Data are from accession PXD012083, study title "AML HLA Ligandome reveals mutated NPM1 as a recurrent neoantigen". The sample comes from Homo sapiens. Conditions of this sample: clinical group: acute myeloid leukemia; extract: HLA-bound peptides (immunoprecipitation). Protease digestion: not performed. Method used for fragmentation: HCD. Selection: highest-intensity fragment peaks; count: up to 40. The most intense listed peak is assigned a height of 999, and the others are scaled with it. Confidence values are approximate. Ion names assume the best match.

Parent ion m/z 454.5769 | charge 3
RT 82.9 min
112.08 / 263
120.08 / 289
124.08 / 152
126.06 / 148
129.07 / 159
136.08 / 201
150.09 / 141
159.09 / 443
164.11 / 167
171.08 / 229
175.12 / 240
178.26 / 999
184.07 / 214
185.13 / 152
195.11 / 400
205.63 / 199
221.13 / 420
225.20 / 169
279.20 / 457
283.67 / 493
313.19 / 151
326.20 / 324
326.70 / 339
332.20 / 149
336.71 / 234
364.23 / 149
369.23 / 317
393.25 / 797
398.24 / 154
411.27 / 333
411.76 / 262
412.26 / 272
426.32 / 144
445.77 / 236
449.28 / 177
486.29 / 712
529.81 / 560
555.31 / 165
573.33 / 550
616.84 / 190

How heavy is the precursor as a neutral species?
The expression (m/z − 1.00728) × 3 evaluates to 1360.709 Da.

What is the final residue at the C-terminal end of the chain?
R = arginine.

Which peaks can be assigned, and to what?
159.09: imm(W) | 175.12: y1 | 279.20: y4²⁺ | 336.71: y5²⁺ | 393.25: y6²⁺ | 486.29: y7²⁺ | 529.81: y8²⁺ | 573.33: y9²⁺ | 616.84: y10²⁺

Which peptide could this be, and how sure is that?
1) ESSSWLDIIRR, 99%

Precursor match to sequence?
Error in ppm: -0.8 (calculated m/z 454.5772).